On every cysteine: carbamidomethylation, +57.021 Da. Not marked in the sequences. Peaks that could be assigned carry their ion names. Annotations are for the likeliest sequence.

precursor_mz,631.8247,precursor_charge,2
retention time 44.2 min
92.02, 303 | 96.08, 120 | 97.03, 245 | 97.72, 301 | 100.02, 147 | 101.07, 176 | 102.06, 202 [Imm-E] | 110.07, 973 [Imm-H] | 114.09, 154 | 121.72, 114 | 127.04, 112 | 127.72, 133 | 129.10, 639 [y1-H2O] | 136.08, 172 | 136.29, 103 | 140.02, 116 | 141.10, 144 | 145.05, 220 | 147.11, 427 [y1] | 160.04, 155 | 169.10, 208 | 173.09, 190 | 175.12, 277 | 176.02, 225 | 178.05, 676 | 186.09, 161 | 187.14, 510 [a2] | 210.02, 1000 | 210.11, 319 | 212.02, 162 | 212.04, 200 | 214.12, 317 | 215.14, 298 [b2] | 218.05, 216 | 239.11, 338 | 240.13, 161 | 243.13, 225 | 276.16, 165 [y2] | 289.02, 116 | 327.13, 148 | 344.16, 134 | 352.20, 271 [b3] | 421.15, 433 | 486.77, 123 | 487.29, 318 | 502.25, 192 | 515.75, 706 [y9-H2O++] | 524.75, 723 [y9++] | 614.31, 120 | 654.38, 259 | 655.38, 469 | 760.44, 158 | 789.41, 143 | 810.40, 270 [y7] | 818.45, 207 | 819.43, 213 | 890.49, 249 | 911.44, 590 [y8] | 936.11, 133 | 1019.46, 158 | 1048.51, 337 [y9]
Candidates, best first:
* TLHTFTANTEK (0.98)
Modified residues: none
Elemental formula: C55H87N15O19
Error: +3.6 ppm
Explained intensity: 36%
Cleavages seen: 5 of 10
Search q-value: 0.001
Protein: Gem-associated protein 5 (rig, Q86BY9)
Protein positions: 780-790

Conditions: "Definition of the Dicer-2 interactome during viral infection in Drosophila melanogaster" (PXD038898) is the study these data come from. This one is from Drosophila melanogaster. The study maps in vivo protein partners of Dicer-2 in adult fruit flies by anti-GFP immunoprecipitation and mass spectrometry. Dicer-2 null flies complemented with wild-type, helicase-mutant or RNase III-mutant GFP::Dicer-2 were compared with control lines (wild-type and GFP-expressing) after mock (TRIS) or Drosophila C virus injection, in triplicate. Experimental condition: material: whole adult flies; extract: anti-GFP immunoprecipitate. Digestion was done with trypsin. The peptides were measured on Q Exactive.